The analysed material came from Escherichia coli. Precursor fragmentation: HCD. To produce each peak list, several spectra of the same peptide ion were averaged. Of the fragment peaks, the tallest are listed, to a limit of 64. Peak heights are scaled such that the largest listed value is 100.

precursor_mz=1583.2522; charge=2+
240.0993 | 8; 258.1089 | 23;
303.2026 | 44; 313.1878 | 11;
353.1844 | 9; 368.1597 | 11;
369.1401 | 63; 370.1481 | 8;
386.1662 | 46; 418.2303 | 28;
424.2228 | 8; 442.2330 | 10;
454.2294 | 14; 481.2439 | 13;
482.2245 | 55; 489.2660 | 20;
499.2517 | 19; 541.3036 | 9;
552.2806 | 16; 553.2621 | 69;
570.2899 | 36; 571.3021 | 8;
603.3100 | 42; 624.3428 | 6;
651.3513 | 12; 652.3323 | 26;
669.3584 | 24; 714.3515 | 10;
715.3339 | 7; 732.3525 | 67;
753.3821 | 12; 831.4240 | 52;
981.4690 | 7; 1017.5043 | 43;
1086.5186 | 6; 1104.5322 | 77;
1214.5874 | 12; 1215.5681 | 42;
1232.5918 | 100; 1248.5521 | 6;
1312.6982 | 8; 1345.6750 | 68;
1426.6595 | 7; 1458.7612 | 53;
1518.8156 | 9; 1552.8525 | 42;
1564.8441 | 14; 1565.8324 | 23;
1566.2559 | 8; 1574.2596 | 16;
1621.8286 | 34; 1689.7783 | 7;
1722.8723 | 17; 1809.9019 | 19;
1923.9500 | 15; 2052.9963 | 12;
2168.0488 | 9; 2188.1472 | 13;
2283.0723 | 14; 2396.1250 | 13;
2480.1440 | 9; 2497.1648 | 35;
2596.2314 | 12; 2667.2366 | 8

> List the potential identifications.
- QEQLAVTNNDENSTYLIQSWVENADGVK (99%)

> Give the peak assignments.
| m/z | ion |
|---|---|
| 1232.5918 | y11 |
| 1104.5322 | y10 |
| 553.2621 | b5-NH3 |
| 1345.6750 | y12 |
| 732.3525 | y7 |
| 369.1401 | b3-NH3 |
| 482.2245 | b4-NH3 |
| 1458.7612 | y13 |
| 831.4240 | y8 |
| 386.1662 | b3 |
| 303.2026 | y3 |
| 1017.5043 | y9 |
| 1215.5681 | y11-NH3 |
| 603.3100 | y6 |
| 570.2899 | b5 |
| 2497.1648 | y22 |
| 1621.8286 | y14 |
| 418.2303 | y4 |
| 652.3323 | b6-NH3 |
| 669.3584 | b6 |
| 258.1089 | b2 |
| 489.2660 | y5 |
| 499.2517 | b4 |
| 1809.9019 | y16 |
| 1722.8723 | y15 |
| 552.2806 | b5-H2O |
| 1574.2596 | prec-H2O^2 |
| 1923.9500 | y17 |
| 481.2439 | b4-H2O |
| 2396.1250 | y21 |
| 2596.2314 | y23 |
| 651.3513 | b6-H2O |
| 753.3821 | b7-NH3 |
| 2052.9963 | y18 |
| 1214.5874 | y11-H2O |
| 368.1597 | b3-H2O |
| 313.1878 | int QLA |
| 442.2330 | int EQLA |
| 2480.1440 | y22-NH3 |
| 2667.2366 | y24 |
| 571.3021 | b5 isotope |
| 370.1481 | b3-NH3 isotope |
| 240.0993 | b2-H2O |
| 715.3339 | y7-NH3 |
| 981.4690 | b9-NH3 |
| 1086.5186 | y10-H2O |

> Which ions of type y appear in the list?
y3, y4, y5, y6, y7, y8, y9, y10, y11, y12, y13, y14, y15, y16, y17, y18, y21, y22, y23 and y24.

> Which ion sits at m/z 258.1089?
Ion: b2. m/z: 258.1089. Corresponds to the first 2 residues (QE), charge 1+.

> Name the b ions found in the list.
b2, b3, b4, b5 and b6.